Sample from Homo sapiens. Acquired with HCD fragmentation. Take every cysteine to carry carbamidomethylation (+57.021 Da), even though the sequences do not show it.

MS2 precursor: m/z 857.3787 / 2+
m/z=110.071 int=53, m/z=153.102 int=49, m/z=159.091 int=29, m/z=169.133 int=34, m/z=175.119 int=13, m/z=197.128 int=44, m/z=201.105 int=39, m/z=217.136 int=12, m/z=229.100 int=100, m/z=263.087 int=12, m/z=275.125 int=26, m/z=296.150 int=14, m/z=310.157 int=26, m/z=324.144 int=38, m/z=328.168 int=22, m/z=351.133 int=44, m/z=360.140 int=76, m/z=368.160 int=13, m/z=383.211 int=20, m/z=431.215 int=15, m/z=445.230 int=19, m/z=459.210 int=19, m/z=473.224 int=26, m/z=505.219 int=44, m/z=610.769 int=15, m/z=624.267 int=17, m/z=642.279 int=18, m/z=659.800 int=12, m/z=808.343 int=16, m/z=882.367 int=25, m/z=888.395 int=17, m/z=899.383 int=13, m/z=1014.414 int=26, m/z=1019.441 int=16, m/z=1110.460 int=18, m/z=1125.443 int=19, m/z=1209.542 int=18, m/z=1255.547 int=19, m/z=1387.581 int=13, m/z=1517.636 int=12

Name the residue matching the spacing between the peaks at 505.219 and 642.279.
The gap is 137.060, which matches histidine (H), residue mass 137.059.

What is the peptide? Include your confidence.
VPMMLQDQEHHWY
Probability: 0.99

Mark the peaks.
229.100: int(PM)
360.140: int(PMM)
110.071: imm(H)
197.128: b2
505.219: y3
201.105: int(PM-CO)
324.144: int(HW)
169.133: a2
159.091: imm(W)
310.157: b3-H2O
1014.414: y7
275.125: int(HH)
473.224: int(PMML)
328.168: b3
1125.443: y8-NH3
1255.547: y9
459.210: b4
1209.542: b10
642.279: y4
624.267: y4-H2O
431.215: a4
296.150: int(HW-CO)
368.160: y2
899.383: y6
1517.636: y11
263.087: int(MM)